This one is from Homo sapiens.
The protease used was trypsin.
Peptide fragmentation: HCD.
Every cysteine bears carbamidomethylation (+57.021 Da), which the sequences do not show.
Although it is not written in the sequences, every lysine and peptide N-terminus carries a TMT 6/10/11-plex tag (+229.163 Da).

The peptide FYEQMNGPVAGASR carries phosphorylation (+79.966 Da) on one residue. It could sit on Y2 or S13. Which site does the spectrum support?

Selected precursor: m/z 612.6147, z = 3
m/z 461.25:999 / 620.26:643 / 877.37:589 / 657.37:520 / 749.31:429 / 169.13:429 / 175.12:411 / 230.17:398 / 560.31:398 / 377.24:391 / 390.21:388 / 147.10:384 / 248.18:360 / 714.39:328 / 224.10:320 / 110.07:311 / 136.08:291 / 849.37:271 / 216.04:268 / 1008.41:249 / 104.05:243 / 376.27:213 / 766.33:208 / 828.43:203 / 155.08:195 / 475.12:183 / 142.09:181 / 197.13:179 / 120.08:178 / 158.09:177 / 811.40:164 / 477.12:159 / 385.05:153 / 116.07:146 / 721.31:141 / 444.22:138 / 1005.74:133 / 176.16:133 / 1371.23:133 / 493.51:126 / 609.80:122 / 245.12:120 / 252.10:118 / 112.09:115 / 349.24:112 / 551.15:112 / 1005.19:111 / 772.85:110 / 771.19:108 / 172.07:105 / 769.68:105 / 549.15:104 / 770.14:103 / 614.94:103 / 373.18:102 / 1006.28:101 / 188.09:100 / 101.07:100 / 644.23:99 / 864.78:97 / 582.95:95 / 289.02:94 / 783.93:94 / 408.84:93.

y5 at 461.25, b2 at 620.26 and b4 at 877.37 will fit Y2 but will not fit S13. The site is Y2, that is, FY[+79.9663]EQMNGPVAGASR.

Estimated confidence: firm
Interpreted peaks: 175.12 = y1, 390.21 = y4, 461.25 = y5, 560.31 = y6, 657.37 = y7, 714.39 = y8, 828.43 = y9, 377.24 = b1, 620.26 = b2, 749.31 = b3, 877.37 = b4, 1008.41 = b5, 158.09 = y1-NH3, 245.12 = y2-NH3, 373.18 = y4-NH3, 444.22 = y5-NH3, 811.40 = y9-NH3, 349.24 = a1, 721.31 = a3, 849.37 = a4, 155.08 = GP internal, 169.13 = PV-CO internal, 172.07 = NG internal, 197.13 = PV internal, 101.07 = imm Q, 104.05 = imm M, 112.09 = imm R-NH3, 120.08 = imm F, 136.08 = imm Y, 216.04 = imm Y(ph), 230.17 = tag ion